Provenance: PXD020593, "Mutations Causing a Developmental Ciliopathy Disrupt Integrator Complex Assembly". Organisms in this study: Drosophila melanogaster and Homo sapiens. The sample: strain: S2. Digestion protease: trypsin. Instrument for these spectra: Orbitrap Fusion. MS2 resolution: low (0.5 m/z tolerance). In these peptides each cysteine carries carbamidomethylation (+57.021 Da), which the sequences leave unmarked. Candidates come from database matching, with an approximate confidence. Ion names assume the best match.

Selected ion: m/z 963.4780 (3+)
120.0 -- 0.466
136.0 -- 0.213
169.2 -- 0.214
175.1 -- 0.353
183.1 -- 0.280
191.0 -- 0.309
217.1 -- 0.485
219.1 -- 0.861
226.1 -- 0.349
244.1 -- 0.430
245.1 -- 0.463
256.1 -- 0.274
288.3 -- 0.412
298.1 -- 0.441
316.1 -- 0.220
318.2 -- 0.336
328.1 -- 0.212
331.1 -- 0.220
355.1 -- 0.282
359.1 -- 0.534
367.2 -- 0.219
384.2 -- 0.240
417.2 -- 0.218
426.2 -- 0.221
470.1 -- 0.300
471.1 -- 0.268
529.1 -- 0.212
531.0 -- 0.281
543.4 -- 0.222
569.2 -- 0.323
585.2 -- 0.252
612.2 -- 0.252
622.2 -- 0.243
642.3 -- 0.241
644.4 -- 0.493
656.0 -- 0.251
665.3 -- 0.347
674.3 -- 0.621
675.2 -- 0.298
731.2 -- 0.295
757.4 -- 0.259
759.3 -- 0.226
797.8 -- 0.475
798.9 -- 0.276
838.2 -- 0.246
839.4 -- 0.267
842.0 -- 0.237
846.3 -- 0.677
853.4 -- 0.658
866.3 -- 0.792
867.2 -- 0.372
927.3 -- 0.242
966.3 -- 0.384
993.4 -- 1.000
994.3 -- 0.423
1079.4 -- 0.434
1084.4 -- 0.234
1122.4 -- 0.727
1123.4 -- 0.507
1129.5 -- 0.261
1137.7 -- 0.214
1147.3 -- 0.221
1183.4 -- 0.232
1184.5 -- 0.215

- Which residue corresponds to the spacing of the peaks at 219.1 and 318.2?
  The spacing of 99.1 matches valine (V), whose residue mass is 99.1.

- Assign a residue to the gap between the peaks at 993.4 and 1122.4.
  Spacing 129.0 -> glutamate (E), residue mass 129.0.

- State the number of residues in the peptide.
  Its length is 25 residues.

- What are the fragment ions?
  immonium F = 120.0; y1 = 175.1; a2 = 191.0; b2 = 219.1; y2 = 288.3; b3 = 318.2; y3 = 417.2; y5 = 644.4; y11++ = 674.3; y12++ = 731.2; y6 = 759.3; y7 = 846.3; y14++ = 853.4; y8 = 993.4; y8 M+1 = 994.3; b10 = 1084.4; y9 = 1122.4; y9 M+1 = 1123.4; y19++ = 1137.7; b11 = 1183.4; b11 M+1 = 1184.5

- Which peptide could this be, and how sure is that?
  AFVPISPEGWVPFNPQEFSDLNELR
ID confidence: near certain, 99%

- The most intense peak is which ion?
  For m/z 993.4, the assignment is y8: the last 8 residues (FSDLNELR), charge 1+.

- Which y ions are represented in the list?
  y1, y2, y3, y5, y6, y7, y8, y9, y11, y12, y14 and y19.